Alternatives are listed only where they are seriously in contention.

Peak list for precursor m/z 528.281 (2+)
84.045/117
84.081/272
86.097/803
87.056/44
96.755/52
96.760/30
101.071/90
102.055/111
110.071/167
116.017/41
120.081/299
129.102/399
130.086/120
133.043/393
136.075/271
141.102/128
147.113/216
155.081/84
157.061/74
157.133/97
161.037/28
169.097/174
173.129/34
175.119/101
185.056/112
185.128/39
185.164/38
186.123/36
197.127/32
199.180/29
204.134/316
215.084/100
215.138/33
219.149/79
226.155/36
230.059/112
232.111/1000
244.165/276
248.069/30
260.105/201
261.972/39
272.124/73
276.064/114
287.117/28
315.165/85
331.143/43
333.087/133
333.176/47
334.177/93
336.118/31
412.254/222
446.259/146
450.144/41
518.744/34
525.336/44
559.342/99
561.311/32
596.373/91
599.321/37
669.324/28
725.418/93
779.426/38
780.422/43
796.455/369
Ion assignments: 84.045 Imm-E-H2O, 84.081 Imm-K-NH3, 86.097 Imm-L/I, 102.055 Imm-E, 129.102 y1-H2O, 130.086 y1-NH3, 133.043 a1, 141.102 internal PA-CO, 147.113 y1, 157.133 internal AL-CO, 169.097 internal PA, 185.128 internal AL, 226.155 y2-H2O, 232.111 a2, 244.165 y2, 260.105 b2, 272.124 internal AEA, 331.143 b3, 412.254 y4, 525.336 y5, 596.373 y6, 725.418 y7, 779.426 y8-NH3, 796.455 y8
Match: C[Carbamidomethyl]VAEALPAPK (prob. 99%)
Monoisotopic mass: 1054.5481 Da; Backbone bonds with an ion: 7 of 9; From protein: Ig-like domain-containing protein (TRIADDRAFT_55979, B3RTM6); Position in protein: 355-364; Measured neutral mass: 1054.547 Da
Likely interfering peptide: C[Carbamidomethyl]DGYILEGK (2+, m/z 527.75): 204.134 y2, 276.064 b2, 333.087 b3, 333.176 y3, 446.259 y4, 559.342 y5

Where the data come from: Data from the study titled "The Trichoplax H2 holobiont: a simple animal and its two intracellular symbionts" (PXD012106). The sample was sourced from Trichoplax sp. H2. Sample details: material: whole animals. Peptides were generated by digestion with trypsin. MS/MS on Q Exactive, fragmentation by HCD.